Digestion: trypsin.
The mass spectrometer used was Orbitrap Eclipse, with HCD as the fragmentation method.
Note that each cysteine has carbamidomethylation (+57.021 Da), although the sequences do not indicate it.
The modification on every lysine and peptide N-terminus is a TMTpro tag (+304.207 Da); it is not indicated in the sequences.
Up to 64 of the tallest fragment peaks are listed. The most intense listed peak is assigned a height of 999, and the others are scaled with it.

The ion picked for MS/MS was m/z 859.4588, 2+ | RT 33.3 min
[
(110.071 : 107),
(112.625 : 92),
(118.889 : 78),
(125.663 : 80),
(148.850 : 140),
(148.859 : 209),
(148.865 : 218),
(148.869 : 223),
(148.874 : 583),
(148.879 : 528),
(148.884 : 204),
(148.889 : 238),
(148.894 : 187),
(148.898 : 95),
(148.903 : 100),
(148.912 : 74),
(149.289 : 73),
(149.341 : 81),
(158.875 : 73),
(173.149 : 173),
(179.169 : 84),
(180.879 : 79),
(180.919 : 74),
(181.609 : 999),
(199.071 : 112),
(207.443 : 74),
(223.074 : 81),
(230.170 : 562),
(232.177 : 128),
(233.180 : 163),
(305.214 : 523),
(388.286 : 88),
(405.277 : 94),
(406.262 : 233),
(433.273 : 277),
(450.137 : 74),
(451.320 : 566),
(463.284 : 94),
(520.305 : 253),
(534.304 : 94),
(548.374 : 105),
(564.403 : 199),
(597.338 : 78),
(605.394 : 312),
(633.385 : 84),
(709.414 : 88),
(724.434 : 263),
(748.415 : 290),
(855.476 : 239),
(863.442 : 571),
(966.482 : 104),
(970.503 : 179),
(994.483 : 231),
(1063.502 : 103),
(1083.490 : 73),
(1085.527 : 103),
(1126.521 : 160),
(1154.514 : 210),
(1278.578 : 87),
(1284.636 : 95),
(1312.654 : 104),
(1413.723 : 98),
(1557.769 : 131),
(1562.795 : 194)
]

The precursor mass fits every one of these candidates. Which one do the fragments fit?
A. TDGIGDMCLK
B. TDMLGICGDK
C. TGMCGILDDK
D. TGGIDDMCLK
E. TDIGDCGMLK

Answer D: TGGIDDMCLK. Totals of matched b and y ions: 11 for A, 3 for B, 4 for C, 15 for D and 5 for E.

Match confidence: high, 99%
Annotation: 863.442 b_6, 451.320 y_1, 305.214 tag ion, 605.394 a_4, 748.415 b_5, 724.434 y_3, 520.305 b_3, 855.476 y_4, 406.262 b_1, 994.483 b_7, 1154.514 b_8, 564.403 y_2, 970.503 y_5, 1126.521 a_8, 966.482 a_7, 1312.654 y_9, 1085.527 y_6, 463.284 b_2, 633.385 b_4